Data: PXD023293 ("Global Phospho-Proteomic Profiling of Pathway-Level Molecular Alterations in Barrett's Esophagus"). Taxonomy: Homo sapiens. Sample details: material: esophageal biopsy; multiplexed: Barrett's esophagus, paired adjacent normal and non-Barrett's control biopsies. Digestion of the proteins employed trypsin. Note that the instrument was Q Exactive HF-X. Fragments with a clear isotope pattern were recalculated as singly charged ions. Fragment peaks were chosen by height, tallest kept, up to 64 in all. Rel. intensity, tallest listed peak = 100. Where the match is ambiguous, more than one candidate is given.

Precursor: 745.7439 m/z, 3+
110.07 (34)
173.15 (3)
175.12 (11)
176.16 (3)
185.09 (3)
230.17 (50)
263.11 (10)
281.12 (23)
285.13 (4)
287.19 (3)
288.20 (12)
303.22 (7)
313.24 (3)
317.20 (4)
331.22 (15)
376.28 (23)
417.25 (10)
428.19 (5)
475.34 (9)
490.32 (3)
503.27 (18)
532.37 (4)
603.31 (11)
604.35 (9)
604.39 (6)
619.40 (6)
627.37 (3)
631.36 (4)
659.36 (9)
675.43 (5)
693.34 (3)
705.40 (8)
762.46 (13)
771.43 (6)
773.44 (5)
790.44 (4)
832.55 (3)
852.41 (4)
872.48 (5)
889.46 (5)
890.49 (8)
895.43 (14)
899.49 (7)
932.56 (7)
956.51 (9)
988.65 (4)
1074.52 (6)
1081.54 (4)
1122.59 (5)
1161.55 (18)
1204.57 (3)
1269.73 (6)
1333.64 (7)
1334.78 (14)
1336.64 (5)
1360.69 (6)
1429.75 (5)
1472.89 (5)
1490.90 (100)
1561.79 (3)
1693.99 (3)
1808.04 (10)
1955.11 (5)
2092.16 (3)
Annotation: 376.28: y1 +K[TMT6plex], 475.34: y2 +V, 604.39: y3 +E, 675.43: y4 +A, 762.46: y5 +S, 932.56: y7 +GL, 1693.99: y12, 1808.04: y13 +N, 1955.11: y14 +F, 2092.16: y15 +H, 281.12: b2 +[Acetyl]-TH, 428.19: b3 +F, 899.49: b5 +NK[TMT6plex], 956.51: b6 +G, 1360.69: b10, 263.11: b2-H2O, 1122.59: b8-H2O, 110.07: Imm-H, 230.17: intact tag
Possible sequences: {"[Acetyl]-THFNK[TMT6plex]GPSYGLSAEVK[TMT6plex]": "high"}
PTMs: acetylation on the N-terminus, a TMT 6/10/11-plex tag on K5 and a TMT 6/10/11-plex tag on K16
Chemical formula: C96[13C]8H161N23[15N]2O29
Mass error: -0.1 ppm
Bonds covered: 13 of 15
Protein: Calponin-3 (CNN3, Q15417)